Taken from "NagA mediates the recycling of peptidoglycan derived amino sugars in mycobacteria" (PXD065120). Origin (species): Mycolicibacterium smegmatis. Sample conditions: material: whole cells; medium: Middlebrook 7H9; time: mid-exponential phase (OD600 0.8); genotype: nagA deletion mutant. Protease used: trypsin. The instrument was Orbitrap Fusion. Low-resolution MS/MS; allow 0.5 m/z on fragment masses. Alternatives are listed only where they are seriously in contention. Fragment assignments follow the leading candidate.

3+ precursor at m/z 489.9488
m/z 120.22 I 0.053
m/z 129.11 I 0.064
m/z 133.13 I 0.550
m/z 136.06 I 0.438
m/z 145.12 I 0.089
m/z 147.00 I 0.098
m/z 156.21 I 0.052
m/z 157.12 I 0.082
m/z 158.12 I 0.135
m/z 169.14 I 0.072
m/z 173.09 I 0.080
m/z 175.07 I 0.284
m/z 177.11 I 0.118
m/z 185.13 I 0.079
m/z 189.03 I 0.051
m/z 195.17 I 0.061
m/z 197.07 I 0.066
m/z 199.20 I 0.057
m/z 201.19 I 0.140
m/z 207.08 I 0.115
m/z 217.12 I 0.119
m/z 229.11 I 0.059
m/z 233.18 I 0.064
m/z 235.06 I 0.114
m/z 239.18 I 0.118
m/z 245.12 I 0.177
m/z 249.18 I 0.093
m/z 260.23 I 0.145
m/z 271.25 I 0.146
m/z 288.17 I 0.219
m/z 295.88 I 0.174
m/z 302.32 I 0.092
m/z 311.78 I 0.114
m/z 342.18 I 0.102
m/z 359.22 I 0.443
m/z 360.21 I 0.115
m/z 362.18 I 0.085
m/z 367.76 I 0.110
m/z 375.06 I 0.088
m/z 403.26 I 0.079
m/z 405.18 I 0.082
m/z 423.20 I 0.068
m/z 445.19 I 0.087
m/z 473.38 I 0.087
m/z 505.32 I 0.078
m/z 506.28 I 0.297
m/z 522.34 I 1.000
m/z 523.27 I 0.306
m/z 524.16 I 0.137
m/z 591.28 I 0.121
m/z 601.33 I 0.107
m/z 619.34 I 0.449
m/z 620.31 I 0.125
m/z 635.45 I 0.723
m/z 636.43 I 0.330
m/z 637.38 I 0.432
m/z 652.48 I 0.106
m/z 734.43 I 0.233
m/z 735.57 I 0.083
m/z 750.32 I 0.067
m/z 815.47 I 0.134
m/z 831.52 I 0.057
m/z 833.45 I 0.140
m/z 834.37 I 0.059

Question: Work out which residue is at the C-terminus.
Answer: R = arginine.

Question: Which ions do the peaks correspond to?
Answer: 175.07 y1 +R | 288.17 y2 +L | 359.22 y3 +A | 522.34 y4 +Y | 635.45 y5 +L | 831.52 y7 +PV | 423.20 b4 | 637.38 b6 +TL | 833.45 b8 +PV | 591.28 b11++ +LYA | 157.12 y1-H2O | 158.12 y1-NH3 | 342.18 y3-NH3 | 505.32 y4-NH3 | 169.14 b2-H2O | 405.18 b4-H2O | 506.28 b5-H2O | 619.34 b6-H2O | 815.47 b8-H2O | 367.76 y6++ or b7++ | 734.43 y6 or b7 | 136.06 Imm-Y | 360.21 y3 13C | 620.31 b6-H2O 13C | 636.43 y5 13C | 834.37 b8 13C

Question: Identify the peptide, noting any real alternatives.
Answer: {"EGVHTLPVLYALR": 0.99}

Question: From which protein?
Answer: Bifunctional short chain isoprenyl diphosphate synthase (MSMEG_1133, A0QRI9), residues 239 to 251 (other genes whose proteins hold it: 1).

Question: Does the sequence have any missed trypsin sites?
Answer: No.

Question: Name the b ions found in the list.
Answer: b4, b6, b8 and b11.

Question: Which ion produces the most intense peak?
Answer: The peak at m/z 522.34 is assigned to y4, which represents the last 4 residues (YALR), charge 1+.